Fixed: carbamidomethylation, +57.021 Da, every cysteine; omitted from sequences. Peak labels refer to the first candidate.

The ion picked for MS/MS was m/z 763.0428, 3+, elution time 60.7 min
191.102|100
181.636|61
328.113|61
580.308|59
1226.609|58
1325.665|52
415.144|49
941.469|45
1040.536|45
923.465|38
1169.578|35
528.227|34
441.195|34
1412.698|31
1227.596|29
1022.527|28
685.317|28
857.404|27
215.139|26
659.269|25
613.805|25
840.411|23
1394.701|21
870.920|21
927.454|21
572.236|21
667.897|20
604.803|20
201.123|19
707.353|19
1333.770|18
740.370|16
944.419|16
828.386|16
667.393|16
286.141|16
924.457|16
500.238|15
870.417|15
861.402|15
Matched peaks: 191.102 [y2]; 328.113 [int(PDD)]; 580.308 [b5]; 1226.609 [b11]; 1325.665 [b12]; 415.144 [int(SPDD)]; 941.469 [b8]; 1040.536 [b9]; 923.465 [b8-H2O]; 1169.578 [b10]; 441.195 [int(PDDL)]; 1412.698 [b13]; 1022.527 [b9-H2O]; 685.317 [int(PDDLML)]; 857.404 [y8-H2O]; 215.139 [int(LT)]; 613.805 [b11++]; 840.411 [b7]; 1394.701 [b13-H2O]; 870.920 [b16++ iso1]; 572.236 [int(PDDLM)]; 604.803 [b11-H2O++]; 201.123 [b2]; 286.141 [int(VEG)]; 870.417 [b16++]; 861.402 [b16-H2O++]
Call: LSLHEPYTVEGVSPDDLMLTA
Certainty: 99%
Elemental formula: C101H159N23O35S | Mass error: -1.0 ppm | Matched intensity: 74% | Backbone bonds with an ion: 11 of 20 | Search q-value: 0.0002 | Precursor neutral mass: 2286.107 Da | Cleavage: one end was not made by the enzyme

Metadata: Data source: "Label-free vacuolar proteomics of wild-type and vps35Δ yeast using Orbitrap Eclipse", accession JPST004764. Species sampled: Saccharomyces cerevisiae. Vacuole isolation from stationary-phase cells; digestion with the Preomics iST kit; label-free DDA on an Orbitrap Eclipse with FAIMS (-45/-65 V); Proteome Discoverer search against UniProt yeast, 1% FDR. Conditions of this sample: strain: BY4741; material: isolated vacuoles; genotype: wild type; time: stationary phase. Enzyme used for proteolysis: trypsin. These are HCD spectra acquired on Orbitrap Eclipse.